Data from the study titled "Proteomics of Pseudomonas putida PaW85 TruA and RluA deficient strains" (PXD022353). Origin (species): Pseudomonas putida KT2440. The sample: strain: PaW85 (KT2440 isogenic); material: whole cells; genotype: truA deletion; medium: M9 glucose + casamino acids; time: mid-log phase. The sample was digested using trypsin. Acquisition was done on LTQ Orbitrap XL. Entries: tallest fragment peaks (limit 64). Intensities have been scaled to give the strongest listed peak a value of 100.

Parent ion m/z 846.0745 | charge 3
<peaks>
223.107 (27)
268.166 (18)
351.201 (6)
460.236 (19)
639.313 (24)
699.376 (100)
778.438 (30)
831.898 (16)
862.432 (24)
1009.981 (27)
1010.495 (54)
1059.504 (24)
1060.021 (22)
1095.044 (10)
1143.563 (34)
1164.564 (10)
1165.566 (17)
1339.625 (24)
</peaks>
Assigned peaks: 699.376 y6; 862.432 y7; 1339.625 y11; 831.898 y13++; 1009.981 y17++; 1059.504 y18++; 1095.044 y19++; 1143.563 y20++; 223.107 a2; 268.166 internal-PAV
Leading candidate: YSPAVTALAHWSQDFYPQLGER - 90%
Mass error: -6.5 ppm
Intensity explained: 63%
Cleavages seen: 8 of 21
Taxon: Pseudomonas putida
Neutral mass: 2535.202 Da
Order taken from the database: Y1-S2, T6-A9, H10-W11, S12-F15, P17-R22